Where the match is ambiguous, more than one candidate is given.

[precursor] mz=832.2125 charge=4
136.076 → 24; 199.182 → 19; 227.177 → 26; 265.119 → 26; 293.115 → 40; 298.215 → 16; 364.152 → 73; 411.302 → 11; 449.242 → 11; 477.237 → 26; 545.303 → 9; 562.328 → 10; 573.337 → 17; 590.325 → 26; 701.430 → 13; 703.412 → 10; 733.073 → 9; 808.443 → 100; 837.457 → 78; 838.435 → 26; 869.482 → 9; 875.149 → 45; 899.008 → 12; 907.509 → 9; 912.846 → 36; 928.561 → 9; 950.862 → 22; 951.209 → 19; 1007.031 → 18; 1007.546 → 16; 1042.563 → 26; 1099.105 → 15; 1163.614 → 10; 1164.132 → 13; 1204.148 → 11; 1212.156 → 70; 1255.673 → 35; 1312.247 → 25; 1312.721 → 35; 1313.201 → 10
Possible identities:
* YEALLLLSPELATDNRQEIVENLKGVLER | secure, 99%
PTMs: none | Mass error: +8.4 ppm | Matched intensity: 81% | Cleavages seen: 15 of 28 | Order taken from the database: Y1-E2, T13-D14, N15-E21, N22-L23, G25-R29
Interpreted peaks:
136.076	immonium Y
199.182	internal LL-CO
227.177	internal LL
265.119	a2
293.115	b2
298.215	internal ALL
364.152	b3
411.302	internal ALLL
449.242	a4
477.237	b4
562.328	a5
573.337	y5
590.325	b5
701.430	y6
703.412	b6
733.073	y19+++
808.443	y21+++
837.457	y22+++
875.149	y23+++
899.008	y15++
912.846	y24+++
928.561	y8
1007.031	y17++
1042.563	y18++
1099.105	y19++
1163.614	y20++
1212.156	y21++
1255.673	y22++
1313.201	b23++

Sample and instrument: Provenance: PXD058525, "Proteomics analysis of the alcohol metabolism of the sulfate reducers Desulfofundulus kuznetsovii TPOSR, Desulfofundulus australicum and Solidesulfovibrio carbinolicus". Enzyme used for proteolysis: trypsin. Instrument and fragmentation method: Orbitrap Exploris 480, HCD.